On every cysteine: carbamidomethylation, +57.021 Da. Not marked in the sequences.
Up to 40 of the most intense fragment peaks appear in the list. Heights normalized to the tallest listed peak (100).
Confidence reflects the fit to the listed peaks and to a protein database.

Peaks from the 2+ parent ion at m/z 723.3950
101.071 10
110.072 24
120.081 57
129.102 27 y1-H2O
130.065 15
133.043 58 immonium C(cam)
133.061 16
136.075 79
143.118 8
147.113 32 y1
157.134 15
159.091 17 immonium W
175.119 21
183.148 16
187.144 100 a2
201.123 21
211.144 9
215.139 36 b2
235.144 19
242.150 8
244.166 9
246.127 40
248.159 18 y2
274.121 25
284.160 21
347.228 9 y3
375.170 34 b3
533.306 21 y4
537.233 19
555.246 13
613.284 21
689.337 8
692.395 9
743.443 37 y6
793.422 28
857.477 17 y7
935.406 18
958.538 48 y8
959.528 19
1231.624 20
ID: TLCITNPLWVTK
Reliability: 99%
PTMs: only the fixed ones
Chemical formula: C66H108N16O18S
Calculated monoisotopic mass: 1444.7748 Da
Precursor error: +0.4 ppm
Explained intensity: 44%
Bonds covered: 9 of 11
Source protein: Solute carrier family 25 member 32 (SLC25A32, Q9H2D1)
Taxon: Homo sapiens
Precursor neutral mass: 1444.775 Da

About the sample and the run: The sample derives from Homo sapiens. The sample: material: cultured cells; medium: RPMI 1640 with 10% fetal calf serum. MS/MS fragmentation: HCD.